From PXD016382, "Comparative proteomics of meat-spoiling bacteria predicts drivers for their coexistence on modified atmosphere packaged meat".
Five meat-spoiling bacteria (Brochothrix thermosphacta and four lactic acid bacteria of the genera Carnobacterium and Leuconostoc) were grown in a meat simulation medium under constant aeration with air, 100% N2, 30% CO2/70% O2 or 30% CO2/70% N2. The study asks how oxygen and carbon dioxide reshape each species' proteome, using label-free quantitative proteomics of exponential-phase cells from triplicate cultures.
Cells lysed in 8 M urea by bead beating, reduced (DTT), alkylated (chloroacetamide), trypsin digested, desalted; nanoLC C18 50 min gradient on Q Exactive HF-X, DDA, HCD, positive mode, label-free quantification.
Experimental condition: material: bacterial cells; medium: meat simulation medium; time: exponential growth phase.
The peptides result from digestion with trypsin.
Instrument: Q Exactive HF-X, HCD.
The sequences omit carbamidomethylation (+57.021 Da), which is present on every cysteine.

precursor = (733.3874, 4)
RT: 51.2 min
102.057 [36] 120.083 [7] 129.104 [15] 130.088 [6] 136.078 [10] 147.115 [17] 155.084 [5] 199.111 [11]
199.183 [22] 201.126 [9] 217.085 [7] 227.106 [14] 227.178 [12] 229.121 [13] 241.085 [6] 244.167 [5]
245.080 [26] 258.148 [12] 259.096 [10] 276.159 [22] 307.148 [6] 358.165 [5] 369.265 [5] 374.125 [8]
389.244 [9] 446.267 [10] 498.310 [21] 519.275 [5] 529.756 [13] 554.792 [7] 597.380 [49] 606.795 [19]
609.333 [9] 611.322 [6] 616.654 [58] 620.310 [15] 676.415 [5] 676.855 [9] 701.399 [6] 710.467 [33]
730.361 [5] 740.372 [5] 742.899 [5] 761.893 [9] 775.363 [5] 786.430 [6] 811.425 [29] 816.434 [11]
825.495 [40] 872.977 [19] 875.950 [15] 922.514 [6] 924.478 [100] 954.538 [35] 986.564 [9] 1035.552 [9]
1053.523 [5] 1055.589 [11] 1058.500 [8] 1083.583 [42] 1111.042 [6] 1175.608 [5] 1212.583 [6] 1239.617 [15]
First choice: RVIEVLDEEPEVERPTVEAMYGIEK
P(correct): 99%
Chemical formula: C128H208N32O44S; Monoisotopic mass: 2929.4743 Da; Precursor mass error: +15.8 ppm; Bonds covered: 16 of 24; Protein: Multidrug ABC transporter permease (CKN69_12895, A0A7Z8CXI7); Protein's organism: Carnobacterium divergens
Fragment annotation:
102.057 Imm-E
120.083 b2-NH3++
129.104 y1-H2O
130.088 y1-NH3
136.078 Imm-Y
147.115 y1
199.111 PT internal
201.126 TV internal
217.085 DE-CO internal
227.106 EP internal
229.121 EV internal
241.085 EE-H2O internal
245.080 DE internal
258.148 y2-H2O
259.096 EE internal
276.159 y2
358.165 LDE internal
369.265 b3
374.125 DEE internal
389.244 y3
446.267 y4
498.310 b4
597.380 b5
609.333 y5
611.322 PEVER internal
616.654 y16+++
710.467 b6
740.372 y6
761.893 y13++
811.425 y14++
825.495 b7
875.950 y15++
924.478 y16++
954.538 b8
1053.523 y18++
1055.589 a9
1083.583 b9
1111.042 y19++